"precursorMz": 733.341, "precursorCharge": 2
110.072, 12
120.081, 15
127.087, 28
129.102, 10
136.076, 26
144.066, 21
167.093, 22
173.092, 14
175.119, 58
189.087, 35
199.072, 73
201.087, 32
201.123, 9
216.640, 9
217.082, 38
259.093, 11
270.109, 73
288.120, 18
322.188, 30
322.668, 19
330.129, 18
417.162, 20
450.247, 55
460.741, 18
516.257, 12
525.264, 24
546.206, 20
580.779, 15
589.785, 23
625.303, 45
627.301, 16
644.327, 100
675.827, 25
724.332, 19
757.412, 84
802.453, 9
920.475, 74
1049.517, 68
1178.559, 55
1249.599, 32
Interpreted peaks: 644.327: y4, 757.412: y5, 920.475: y6, 199.072: b2-H2O, 270.109: b3-H2O, 1049.517: y7, 175.119: y1, 1178.559: y8, 450.247: y3, 625.303: y9 2+, 217.082: b2, 189.087: a2, 1249.599: y9, 201.087: int. AE, 322.188: y2, 136.076: Y immonium, 675.827: y10 2+, 525.264: y7 2+, 589.785: y8 2+, 546.206: b5, 417.162: b4, 724.332: parent-H2O 2+, 330.129: int. AEE, 288.120: b3, 460.741: y6 2+, 627.301: y4-NH3, 120.081: F immonium, 580.779: y8-H2O 2+, 173.092: int. TA, 516.257: y7-H2O 2+, 110.072: H immonium, 259.093: int. EE
Peptide matches:
1. DTAEEYLH(+57.02)QFR 90%
Formula: C64H92N18O22
Monoisotopic mass: 1464.6634 Da
Bonds covered: 10 of 10
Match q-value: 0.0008
Measured neutral mass: 1464.667 Da

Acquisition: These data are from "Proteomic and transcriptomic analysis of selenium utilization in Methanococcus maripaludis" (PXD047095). The material is from Methanococcus maripaludis. Sample details: strain: JJ (DSM 2067); genome: CP026606; material: cells; medium: McSe medium. Digestion was done with trypsin. Mass spectrometer Q Exactive, fragmentation HCD.